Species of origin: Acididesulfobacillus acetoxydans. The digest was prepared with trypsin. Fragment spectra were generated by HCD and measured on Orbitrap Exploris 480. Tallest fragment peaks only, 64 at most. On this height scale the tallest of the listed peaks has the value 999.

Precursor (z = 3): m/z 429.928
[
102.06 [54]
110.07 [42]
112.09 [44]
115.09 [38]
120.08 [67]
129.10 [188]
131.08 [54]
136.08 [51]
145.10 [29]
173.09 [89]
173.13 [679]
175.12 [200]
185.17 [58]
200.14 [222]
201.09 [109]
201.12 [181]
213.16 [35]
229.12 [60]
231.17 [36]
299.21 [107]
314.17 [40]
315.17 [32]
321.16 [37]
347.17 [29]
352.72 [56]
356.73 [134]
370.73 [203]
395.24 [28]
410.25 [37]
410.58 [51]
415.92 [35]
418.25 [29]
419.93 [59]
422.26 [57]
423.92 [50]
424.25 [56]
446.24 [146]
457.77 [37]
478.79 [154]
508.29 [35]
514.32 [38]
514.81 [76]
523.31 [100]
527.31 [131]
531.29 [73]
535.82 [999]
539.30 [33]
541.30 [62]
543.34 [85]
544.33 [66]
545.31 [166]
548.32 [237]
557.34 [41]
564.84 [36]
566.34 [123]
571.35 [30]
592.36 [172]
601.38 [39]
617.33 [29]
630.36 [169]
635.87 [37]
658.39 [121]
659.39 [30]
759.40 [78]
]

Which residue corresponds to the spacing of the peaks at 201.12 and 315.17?
Gap 114.05: asparagine (N), residue mass 114.04.

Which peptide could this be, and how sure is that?
SLNLRRPIYR
Match confidence: 0.95

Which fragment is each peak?
R-NH3 immonium at 112.09, Y immonium at 136.08, a2 at 173.13, y1 at 175.12, b2 at 201.12, b3 at 315.17, y2-NH3 at 321.16, y5²⁺ at 352.72, b6²⁺ at 370.73, b7-H2O²⁺ at 410.25, y6-NH3²⁺ at 422.26, p-H2O³⁺ at 423.92, p-NH3³⁺ at 424.25, y7-NH3²⁺ at 478.79, y4-NH3 at 531.29, y8-NH3²⁺ at 535.82, y8²⁺ at 544.33, y4 at 548.32, b9²⁺ at 557.34, b5-H2O at 566.34, y9-NH3²⁺ at 592.36

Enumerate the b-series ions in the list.
b2, b3, b6 and b9.